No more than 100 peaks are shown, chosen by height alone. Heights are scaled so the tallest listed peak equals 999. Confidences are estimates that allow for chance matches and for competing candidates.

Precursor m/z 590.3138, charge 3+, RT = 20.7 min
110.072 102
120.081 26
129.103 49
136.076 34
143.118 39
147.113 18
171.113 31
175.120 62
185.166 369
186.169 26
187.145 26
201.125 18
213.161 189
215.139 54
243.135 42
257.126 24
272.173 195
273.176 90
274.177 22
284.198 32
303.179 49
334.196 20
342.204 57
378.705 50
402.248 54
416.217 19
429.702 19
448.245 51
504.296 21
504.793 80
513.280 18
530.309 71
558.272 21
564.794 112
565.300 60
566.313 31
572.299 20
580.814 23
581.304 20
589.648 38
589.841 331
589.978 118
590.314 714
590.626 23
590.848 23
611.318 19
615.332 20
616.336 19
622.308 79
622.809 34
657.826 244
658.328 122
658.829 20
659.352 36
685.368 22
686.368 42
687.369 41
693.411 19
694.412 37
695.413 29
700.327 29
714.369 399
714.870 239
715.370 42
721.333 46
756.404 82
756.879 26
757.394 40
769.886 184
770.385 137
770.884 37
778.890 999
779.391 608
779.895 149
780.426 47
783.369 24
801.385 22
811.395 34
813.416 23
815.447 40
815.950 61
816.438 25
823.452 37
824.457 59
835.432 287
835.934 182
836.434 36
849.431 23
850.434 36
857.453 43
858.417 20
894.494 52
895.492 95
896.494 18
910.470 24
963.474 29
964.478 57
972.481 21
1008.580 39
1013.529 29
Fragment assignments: 175.12 y1 +R, 303.18 y3 +AG, 402.25 y4 +V, 530.31 y5 +Q, 659.35 y6 +E, 756.40 y7 +P, 378.71 y7^2, 857.45 y8 +T, 972.48 y9 +D, 564.79 y10^2 +R, 622.31 y11^2 +D, 657.83 y12^2 +A, 714.37 y13^2 +L, 778.89 y14^2 +E, 835.43 y15^2 +L, 213.16 b2 +VL, 342.20 b3 +E, 1013.53 b9, 513.28 y5-NH3, 769.89 y14-H2O^2, 780.43 b7-NH3, 185.17 a2, 590.31 parent^3, 143.12 int(VA-CO), 171.11 int(VA), 215.14 int(LE-CO), 243.14 int(LE), 186.17 a2+i, 565.30 y10^2+i, 622.81 y11^2+i, 658.33 y12^2+i, 658.83 y12^2+2i, 714.87 y13^2+i, 715.37 y13^2+2i, 770.39 y14-H2O^2+i, 770.88 y14-H2O^2+2i, 779.39 y14^2+i, 779.90 y14^2+2i, 835.93 y15^2+i, 836.43 y15^2+2i
Leading candidate: VLELADRDTPEQVAGR
Confidence: secure, 99%
Formula: C74H125N23O27
Precursor mass error: +4.5 ppm
Share of listed intensity explained: 70%
Taxon: Nitratidesulfovibrio vulgaris
Residues whose order the peaks leave open: A14-G15

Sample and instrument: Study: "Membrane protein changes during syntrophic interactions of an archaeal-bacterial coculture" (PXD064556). The study covers Nitratidesulfovibrio vulgaris str. Hildenborough and Methanococcus maripaludis S2. Recorded for this sample: material: whole cells; medium: CCMA medium, anaerobic, 37 °C; time: stationary phase. Proteins were digested with trypsin. Instrument: Orbitrap Exploris 480, HCD.